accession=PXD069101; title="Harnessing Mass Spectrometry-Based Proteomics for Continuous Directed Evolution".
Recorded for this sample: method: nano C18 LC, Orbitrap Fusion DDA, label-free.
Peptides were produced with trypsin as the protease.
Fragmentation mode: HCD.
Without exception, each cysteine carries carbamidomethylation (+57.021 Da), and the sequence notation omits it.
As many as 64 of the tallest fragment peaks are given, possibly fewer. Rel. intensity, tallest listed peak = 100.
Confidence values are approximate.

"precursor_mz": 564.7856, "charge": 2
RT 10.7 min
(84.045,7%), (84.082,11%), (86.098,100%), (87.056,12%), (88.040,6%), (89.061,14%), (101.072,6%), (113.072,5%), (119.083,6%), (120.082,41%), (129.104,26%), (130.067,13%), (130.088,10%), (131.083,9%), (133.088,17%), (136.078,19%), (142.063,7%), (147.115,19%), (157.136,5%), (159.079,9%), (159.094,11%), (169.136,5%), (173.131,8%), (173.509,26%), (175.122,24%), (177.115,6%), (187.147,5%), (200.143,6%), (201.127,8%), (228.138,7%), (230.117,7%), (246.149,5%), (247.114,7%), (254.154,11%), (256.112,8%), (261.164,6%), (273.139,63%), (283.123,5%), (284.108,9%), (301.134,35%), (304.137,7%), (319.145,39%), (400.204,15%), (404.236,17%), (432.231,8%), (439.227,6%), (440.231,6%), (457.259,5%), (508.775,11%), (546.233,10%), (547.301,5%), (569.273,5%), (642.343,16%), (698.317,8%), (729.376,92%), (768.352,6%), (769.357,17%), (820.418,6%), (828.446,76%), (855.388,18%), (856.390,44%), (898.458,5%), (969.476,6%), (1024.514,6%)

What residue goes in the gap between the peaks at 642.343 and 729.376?
A residue mass of 87.032, that of serine (S), matches the observed gap of 87.033.

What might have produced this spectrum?
* NWVSGQGAGPR (confidence 99%)

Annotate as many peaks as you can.
729.38,y8
828.45,y9
273.14,a2
301.13,b2
175.12,y1
642.34,y7
400.20,b3
87.06,a1
159.09,immonium W
284.11,b2-17
84.05,immonium Q-17
440.23,y5-17
101.07,immonium Q
283.12,b2-18
457.26,y5

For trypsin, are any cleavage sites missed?
The peptide contains none.

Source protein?
Elongation factor 3A (YEF3, P16521), residues 977 to 987.

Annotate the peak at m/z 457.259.
The signal at m/z 457.259 is annotated y5: the last 5 residues (GAGPR), charge 1+.